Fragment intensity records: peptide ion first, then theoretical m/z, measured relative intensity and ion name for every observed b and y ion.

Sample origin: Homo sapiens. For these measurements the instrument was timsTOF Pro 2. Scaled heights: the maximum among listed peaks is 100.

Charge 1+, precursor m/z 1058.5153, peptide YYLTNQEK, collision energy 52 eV
327.134 59 b2
440.218 100 b3
619.305 56 y5
655.309 87 b5
732.389 82 y6
783.367 91 b6
895.452 73 y7
912.410 98 b7

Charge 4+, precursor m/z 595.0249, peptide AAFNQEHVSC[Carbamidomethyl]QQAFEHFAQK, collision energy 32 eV
630.336 89 y5
759.378 100 y6
906.447 39 y7
977.484 43 y8
987.450 64 y16 2+

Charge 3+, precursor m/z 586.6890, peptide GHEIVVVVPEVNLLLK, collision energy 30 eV
324.130 27 b3
373.281 29 y3
437.214 32 b4
463.289 61 y8 2+
512.824 26 y9 2+
536.283 43 b5
600.408 16 y5
635.351 100 b6
699.476 17 y6
734.420 46 b7
828.519 17 y7
833.488 6 b8
925.572 43 y8
1024.640 16 y9
1123.708 22 y10
1563.972 3 y14

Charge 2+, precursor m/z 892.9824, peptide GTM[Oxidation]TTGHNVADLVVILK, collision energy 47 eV
260.197 89 y2
306.112 47 b3
373.281 61 y3
472.349 66 y4
508.207 37 b5
565.229 100 b6
571.418 36 y5
684.502 62 y6
702.288 63 b7
799.529 40 y7
816.331 40 b8
870.566 59 y8
915.399 50 b9
969.634 30 y9
986.436 24 b10
1083.677 45 y10
1101.463 38 b11
1214.547 26 b12
1220.736 39 y11
1277.758 38 y12
1313.615 57 b13
1479.853 45 y14

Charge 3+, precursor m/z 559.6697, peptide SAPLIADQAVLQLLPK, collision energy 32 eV
244.166 16 y2
256.129 38 b3
356.242 29 y6 2+
357.250 74 y3
369.213 15 b4
470.334 26 y4
553.334 28 b6
598.356 27 y11 2+
598.392 35 y5
668.361 43 b7
711.476 100 y6
759.966 28 y14 2+
796.420 15 b8
810.545 42 y7
867.457 15 b9
881.582 48 y8
966.525 16 b10
1009.640 30 y9
1308.789 17 y12

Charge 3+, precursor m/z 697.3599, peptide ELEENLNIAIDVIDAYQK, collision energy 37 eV
615.262 93 b5
624.299 100 y5
728.346 91 b6
737.383 53 y6
836.451 72 y7
951.478 75 y8
955.473 96 b8
1064.562 72 y9
1254.621 85 b11

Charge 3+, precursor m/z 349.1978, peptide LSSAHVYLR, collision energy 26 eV
226.137 1 y3 2+
288.203 10 y2
344.200 36 y5 2+
379.719 17 y6 2+
423.235 18 y7 2+
451.266 26 y3
496.251 11 b5
550.335 100 y4
687.394 31 y5
758.431 18 y6
845.463 12 y7

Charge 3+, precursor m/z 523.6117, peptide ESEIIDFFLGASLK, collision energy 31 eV
260.197 11 y2
346.124 15 b3
347.229 16 y3
418.266 12 y4
459.209 27 b4
475.287 100 y5
572.293 13 b5
588.372 39 y6
687.320 18 b6
735.440 35 y7
834.388 2 b7
882.508 6 y8
981.456 4 b8
997.535 21 y9
1110.619 18 y10

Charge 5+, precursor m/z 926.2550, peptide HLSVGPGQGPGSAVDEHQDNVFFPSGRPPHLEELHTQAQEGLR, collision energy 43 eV
251.150 53 b2
338.182 41 b3
437.251 33 b4
451.738 47 y8 2+
474.267 75 y4
494.272 62 b5
520.268 100 y9 2+
576.810 45 y10 2+
648.346 47 b7
673.363 54 y6
776.405 36 b8
801.421 48 y7
813.387 44 b17 2+
833.426 35 b9
902.469 39 y8
927.977 27 y16 2+
1039.528 29 y9
1041.485 44 b21 2+
1115.020 46 b22 2+
1126.580 66 y20 2+
1273.649 33 y22 2+
1359.665 28 b15

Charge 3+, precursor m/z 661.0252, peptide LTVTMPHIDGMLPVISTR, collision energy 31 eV
336.706 58 y6 2+
487.279 5 y9 2+
669.864 90 y12 2+
672.404 18 y6
785.488 17 y7
834.434 100 y15 2+
883.968 38 y16 2+
934.492 43 y17 2+

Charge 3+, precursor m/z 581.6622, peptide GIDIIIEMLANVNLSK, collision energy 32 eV
399.224 56 b4
461.272 67 y4
495.276 9 y9 2+
512.308 91 b5
745.420 54 y7
754.435 100 b7
858.504 80 y8
989.545 38 y9
1231.672 68 y11

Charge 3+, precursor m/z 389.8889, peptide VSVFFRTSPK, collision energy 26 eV
286.176 2 b3
368.211 4 y6 2+
368.711 10 b6 2+
433.245 5 b4
534.795 8 y9 2+
588.346 6 y5
735.415 100 y6
736.414 15 b6